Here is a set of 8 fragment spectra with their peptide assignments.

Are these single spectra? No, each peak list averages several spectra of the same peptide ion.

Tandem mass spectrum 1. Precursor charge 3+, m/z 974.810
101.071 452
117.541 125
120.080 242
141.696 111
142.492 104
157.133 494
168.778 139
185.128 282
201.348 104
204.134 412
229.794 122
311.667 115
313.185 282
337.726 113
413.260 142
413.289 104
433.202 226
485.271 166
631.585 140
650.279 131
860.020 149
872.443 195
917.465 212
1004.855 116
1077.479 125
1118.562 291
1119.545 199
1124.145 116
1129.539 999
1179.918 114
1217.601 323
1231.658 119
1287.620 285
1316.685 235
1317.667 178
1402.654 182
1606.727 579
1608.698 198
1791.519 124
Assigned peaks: y2 +GK at 204.134; y4 +ND at 433.202; y9 at 917.465; y11 +PD at 1129.539; y13 +GT at 1287.620; y14 +D at 1402.654; y16 +GF at 1606.727; b2 +AL at 185.128; b3 +Q at 313.185; b5 +TA at 485.271; b9 at 872.443; b12 +VM[+15.9949]V at 1217.601; b13 +V at 1316.685; a2 at 157.133; Q immonium at 101.071; F immonium at 120.080; b13 M+1 at 1317.667
Top hit: ALQTAGKSDVM[+15.9949]VVGFDGTPDGEKAVNDGK (fairly confident)
Explained intensity: 66%; Backbone bonds with an ion: 12 of 28

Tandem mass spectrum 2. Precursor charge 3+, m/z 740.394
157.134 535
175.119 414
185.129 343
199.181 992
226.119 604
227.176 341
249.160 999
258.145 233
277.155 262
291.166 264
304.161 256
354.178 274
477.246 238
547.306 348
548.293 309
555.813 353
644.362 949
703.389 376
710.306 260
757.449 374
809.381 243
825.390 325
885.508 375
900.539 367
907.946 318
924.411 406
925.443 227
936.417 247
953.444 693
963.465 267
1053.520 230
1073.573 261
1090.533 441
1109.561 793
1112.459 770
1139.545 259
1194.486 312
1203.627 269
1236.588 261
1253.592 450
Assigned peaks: y5 at 547.306; y6 +P at 644.362; y7 +L at 757.449; y8 +Q at 885.508; y10^2+ +PQ at 555.813; b2 +AI at 185.129; b11 at 1109.561; a2 at 157.134; internal GSL at 258.145; internal PQQ at 354.178
Top hit: AILSSEHGSLNPQQLPETAVK (fairly confident)
Explained intensity: 28%; Backbone bonds with an ion: 6 of 20

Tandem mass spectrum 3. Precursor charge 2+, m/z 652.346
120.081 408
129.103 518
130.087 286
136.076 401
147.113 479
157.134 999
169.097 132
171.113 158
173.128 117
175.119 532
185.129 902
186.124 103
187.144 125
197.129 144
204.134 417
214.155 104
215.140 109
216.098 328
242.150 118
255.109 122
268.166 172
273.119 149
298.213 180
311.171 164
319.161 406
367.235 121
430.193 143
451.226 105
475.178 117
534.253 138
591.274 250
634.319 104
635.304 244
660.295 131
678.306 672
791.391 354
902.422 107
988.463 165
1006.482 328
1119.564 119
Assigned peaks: y1 +K at 147.113; y2 +G at 204.134; y3 +N[+0.9840] at 319.161; y5 +SQ at 534.253; y6 +G at 591.274; y7 +S at 678.306; y8 +I at 791.391; y10 +SQ at 1006.482; y11 +L at 1119.564; b2 +AI at 185.129; b3 +L at 298.213; y1-18 at 129.103; y1-17 at 130.087; y2-18 at 186.124; y4-17 at 430.193; y7-18 at 660.295; y9-17 at 902.422; y9-18^2+ at 451.226; y10-18 at 988.463; b4-18 at 367.235; a2 at 157.134; internal QI-28 at 214.155; internal SQ at 216.098; internal QI at 242.150; internal GSQ-18 at 255.109; internal GSQ at 273.119
Top hit: AILSQISGSQN[+0.9840]GK (confident)
Explained intensity: 73%; Backbone bonds with an ion: 9 of 12

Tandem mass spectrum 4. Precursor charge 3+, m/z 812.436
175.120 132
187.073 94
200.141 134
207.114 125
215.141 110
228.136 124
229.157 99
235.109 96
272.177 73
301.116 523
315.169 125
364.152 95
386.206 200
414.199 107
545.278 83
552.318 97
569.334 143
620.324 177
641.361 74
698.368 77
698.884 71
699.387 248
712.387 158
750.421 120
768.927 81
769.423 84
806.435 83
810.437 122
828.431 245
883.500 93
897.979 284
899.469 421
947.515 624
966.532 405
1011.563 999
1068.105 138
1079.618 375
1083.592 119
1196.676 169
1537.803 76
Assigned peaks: y1 +R at 175.120; y4 +YLT at 552.318; y5 +F at 699.387; y6 +E at 828.431; y7 +A at 899.469; y9 +AL at 1083.592; y10 +L at 1196.676; y13 +PED at 1537.803; y15^2+ +TR at 897.979; y16^2+ +V at 947.515; y17^2+ +K at 1011.563; y18^2+ +I at 1068.105; y19^3+ +N at 750.421; b2 +AD at 187.073; b3 +N at 301.116; b4 +I at 414.199; b6 +KV at 641.361; b11^2+ at 620.324; b13^2+ +LA at 712.387; b14^2+ +L at 768.927; a4 at 386.206; precursor-18^3+ at 806.435; internal NI-28 at 200.141; internal LT at 215.141; internal NI at 228.136; b14^2+ M+1 at 769.423
Top hit: ADNIKVTRPEDLALAEFYLTR (confident)
Explained intensity: 74%; Backbone bonds with an ion: 14 of 20

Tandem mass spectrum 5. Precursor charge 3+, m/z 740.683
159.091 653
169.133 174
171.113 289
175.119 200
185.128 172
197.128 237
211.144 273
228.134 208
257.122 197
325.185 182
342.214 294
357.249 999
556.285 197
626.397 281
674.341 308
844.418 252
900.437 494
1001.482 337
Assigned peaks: y3 +PLK at 357.249; y8 at 900.437; y9 +T at 1001.482; b4 at 257.122; b6 +LW at 556.285; internal GL at 171.113; internal PL at 211.144; internal GGL at 228.134; W immonium at 159.091
Top hit: AAGGLWFGWSGETGNEDQPLK (fairly confident)
Explained intensity: 63%; Backbone bonds with an ion: 5 of 20

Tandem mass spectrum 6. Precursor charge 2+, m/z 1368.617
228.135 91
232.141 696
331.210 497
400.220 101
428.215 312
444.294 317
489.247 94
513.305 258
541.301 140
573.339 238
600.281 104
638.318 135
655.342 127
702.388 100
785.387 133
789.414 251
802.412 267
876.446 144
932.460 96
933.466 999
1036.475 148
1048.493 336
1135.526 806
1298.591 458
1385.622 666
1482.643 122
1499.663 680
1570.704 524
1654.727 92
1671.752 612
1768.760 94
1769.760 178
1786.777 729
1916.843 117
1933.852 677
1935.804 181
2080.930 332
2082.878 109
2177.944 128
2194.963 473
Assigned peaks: y2 +GR at 232.141; y3 +V at 331.210; y4 +I at 444.294; y5 +E at 573.339; y7 +SE at 789.414; y8 +S at 876.446; y9 +G at 933.466; y10 +D at 1048.493; y11 +S at 1135.526; y12 +Y at 1298.591; y13 +S at 1385.622; y14 +N at 1499.663; y15 +A at 1570.704; y16 +T at 1671.752; y17 +D at 1786.777; y18 +F at 1933.852; y19 +F at 2080.930; b5 at 428.215; b6 +I at 541.301; y14-17 at 1482.643; y16-17 at 1654.727; y17-18 at 1768.760; y17-17 at 1769.760; y20-18 at 2177.944; b7-18 at 638.318; b8-18 at 785.387; b9-18 at 932.460; a5 at 400.220; a6 at 513.305; internal GGI at 228.135
Top hit: ALEGGIN[+0.9840]FFDTANSYSDGSSEEIVGR (confident)
Explained intensity: 86%; Backbone bonds with an ion: 19 of 25

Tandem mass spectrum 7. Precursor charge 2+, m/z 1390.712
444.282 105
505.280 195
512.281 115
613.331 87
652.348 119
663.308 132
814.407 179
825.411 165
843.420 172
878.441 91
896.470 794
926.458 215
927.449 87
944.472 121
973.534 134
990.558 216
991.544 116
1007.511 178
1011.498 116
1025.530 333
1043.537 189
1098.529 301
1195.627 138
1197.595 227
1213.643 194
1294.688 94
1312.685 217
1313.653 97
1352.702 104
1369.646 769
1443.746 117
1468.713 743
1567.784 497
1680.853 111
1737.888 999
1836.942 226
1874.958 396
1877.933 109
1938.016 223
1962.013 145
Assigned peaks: y5 at 505.280; y6 +F at 652.348; y8 +PF at 896.470; y9 +D at 1011.498; y10 +S at 1098.529; y11 +V at 1197.595; y13 +GD at 1369.646; y14 +V at 1468.713; y15 +V at 1567.784; y16 +L at 1680.853; y17 +G at 1737.888; y18 +V at 1836.942; y19 +T at 1938.016; b5 at 512.281; b6 +T at 613.331; b8 +TE at 843.420; b9 +T at 944.472; b10 +V at 1043.537; b12 +GL at 1213.643; b8-18 at 825.411; b9-18 at 926.458; b9-17 at 927.449; b10-18 at 1025.530; b12-18 at 1195.627
Top hit: ALAQQTTETVGLVVGDVSDPFFGAMVK (confident)
Explained intensity: 75%; Backbone bonds with an ion: 15 of 26

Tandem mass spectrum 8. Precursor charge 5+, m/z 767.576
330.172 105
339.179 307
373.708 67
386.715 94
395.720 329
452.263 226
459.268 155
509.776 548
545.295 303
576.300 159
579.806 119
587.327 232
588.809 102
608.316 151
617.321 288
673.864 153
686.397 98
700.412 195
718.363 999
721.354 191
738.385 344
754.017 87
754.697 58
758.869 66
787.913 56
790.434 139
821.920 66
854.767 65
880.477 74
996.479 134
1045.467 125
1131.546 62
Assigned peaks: y6 at 587.327; y7 +V at 686.397; y19^2+ at 1045.467; y21^3+ +GL at 754.017; b5 at 576.300; b6^2+ +T at 339.179; b7 +L at 790.434; b7^2+ at 395.720; b8^2+ +I at 452.263; b9^2+ +D at 509.776; b10^2+ +A at 545.295; b11^2+ +S at 588.809; b12^2+ +G at 617.321; b13^2+ +L at 673.864; b14^2+ +E at 738.385; b15^2+ +V at 787.913; b6-18^2+ at 330.172; b7-18^2+ at 386.715; b11-18^2+ at 579.806; b12-18^2+ at 608.316
Top hit: ANRPHTLIDASGLEVGLPDRQM[+15.9949]GNSEVGH[+79.9663]VNLGAGR (fairly confident)
Explained intensity: 65%; Backbone bonds with an ion: 14 of 35

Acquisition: Derived from Escherichia coli. Fragmented by HCD.